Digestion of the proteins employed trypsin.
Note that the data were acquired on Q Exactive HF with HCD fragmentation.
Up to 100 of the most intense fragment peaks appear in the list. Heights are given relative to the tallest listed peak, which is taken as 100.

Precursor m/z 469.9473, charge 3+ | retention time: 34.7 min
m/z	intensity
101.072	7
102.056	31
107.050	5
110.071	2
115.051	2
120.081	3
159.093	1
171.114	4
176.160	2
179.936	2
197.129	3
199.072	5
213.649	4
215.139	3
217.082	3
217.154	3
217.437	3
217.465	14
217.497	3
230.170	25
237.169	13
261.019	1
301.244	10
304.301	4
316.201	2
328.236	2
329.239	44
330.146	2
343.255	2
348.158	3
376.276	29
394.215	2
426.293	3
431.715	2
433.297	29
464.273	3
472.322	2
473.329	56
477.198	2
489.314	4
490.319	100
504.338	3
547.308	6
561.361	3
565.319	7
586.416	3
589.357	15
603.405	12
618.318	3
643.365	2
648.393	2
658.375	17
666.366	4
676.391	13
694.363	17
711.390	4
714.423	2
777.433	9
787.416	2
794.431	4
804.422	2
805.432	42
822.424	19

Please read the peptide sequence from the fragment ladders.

The 3+ precursor at m/z 469.9473 corresponds to a neutral mass of 1406.820 Da.

For the y series, read from the C-terminus and start from water plus a proton (19.018):
y1 376.276: +357.258 = K(+229.16)
y2 433.297: +57.021 = G
y3 490.319: +57.022 = G
y4 603.405: +113.086 = L/I
Final y -> MH+: 804.42 = an unassigned stretch

From the N-terminus, the b series, with one proton (1.007) as its origin:
b1 329.239: +328.232 = V with the terminal +229.16
b2 426.293: +97.054 = P
b3 589.357: +163.064 = Y
b4 676.391: +87.034 = S
b5 805.432: +129.041 = E

Match = [TMT6plex]-VPYSELGGK[TMT6plex], mass (calc.) = 1406.818 Da. Note that the steps do not separate L from I.

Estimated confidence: secure
Peak annotations: 376.276 y1, 433.297 y2, 217.154 y2 2+, 490.319 y3, 603.405 y4, 329.239 b1, 426.293 b2, 589.357 b3, 676.391 b4, 805.432 b5, 658.375 b4-H2O, 787.416 b5-H2O, 301.244 a1, 561.361 a3, 648.393 a4, 777.433 a5, 464.273 precursor-NH3 3+, 115.051 int(GG), 171.114 int(LG), 199.072 int(SE-H2O), 217.082 int(SE), 330.146 int(PYS-H2O), 348.158 int(PYS), 477.198 int(PYSE), 102.056 imm E, 230.170 intact tag